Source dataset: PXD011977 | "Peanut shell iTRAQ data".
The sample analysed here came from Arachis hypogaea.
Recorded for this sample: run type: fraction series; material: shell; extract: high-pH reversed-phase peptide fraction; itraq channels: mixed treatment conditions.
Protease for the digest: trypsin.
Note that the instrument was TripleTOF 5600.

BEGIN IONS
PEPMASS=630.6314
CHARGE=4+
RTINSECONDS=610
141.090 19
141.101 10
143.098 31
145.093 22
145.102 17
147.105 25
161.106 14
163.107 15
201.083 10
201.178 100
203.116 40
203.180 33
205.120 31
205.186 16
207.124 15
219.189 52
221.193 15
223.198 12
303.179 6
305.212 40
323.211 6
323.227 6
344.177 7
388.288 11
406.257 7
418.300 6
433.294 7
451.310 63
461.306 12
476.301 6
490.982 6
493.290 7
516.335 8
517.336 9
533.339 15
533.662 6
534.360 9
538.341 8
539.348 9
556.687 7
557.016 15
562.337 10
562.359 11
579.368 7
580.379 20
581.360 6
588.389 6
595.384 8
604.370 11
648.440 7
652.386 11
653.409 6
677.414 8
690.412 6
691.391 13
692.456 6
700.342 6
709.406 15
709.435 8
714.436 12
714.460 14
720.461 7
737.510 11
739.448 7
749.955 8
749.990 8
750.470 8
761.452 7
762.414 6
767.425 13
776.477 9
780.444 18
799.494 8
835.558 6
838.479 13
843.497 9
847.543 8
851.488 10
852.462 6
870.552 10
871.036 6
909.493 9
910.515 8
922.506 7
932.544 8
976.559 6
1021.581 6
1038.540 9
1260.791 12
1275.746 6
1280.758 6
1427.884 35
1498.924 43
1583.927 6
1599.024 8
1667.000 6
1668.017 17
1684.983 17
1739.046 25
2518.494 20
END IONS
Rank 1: [iTRAQ8plex]-K[iTRAQ8plex]K[iTRAQ8plex]EEAVAAAEEK[iTRAQ8plex]
Confidence: 99%
Modifications: an iTRAQ 8-plex tag on the N-terminus, an iTRAQ 8-plex tag on K1, an iTRAQ 8-plex tag on K2 and an iTRAQ 8-plex tag on K12 | Chemical formula: C83[13C]28H191N27[15N]4O33 | Share of listed intensity explained: 25% | Precursor neutral mass: 2518.496 Da | Order not fixed by the main ion series: K2-E4
Interpreted peaks: 305.212 is intact tag | 451.310 is y1 | 533.339 is b6+++ | 557.016 is b7+++ | 562.359 is y2-H2O | 604.370 is b9+++ | 690.412 is b11+++ | 691.391 is y3-H2O | 709.406 is y3 | 714.460 is b4++ | 737.510 is b1 | 780.444 is y4 | 799.494 is b6++ | 851.488 is y5 | 870.552 is b8++ | 922.506 is y6 | 1021.581 is y7 | 1427.884 is b4 | 1498.924 is b5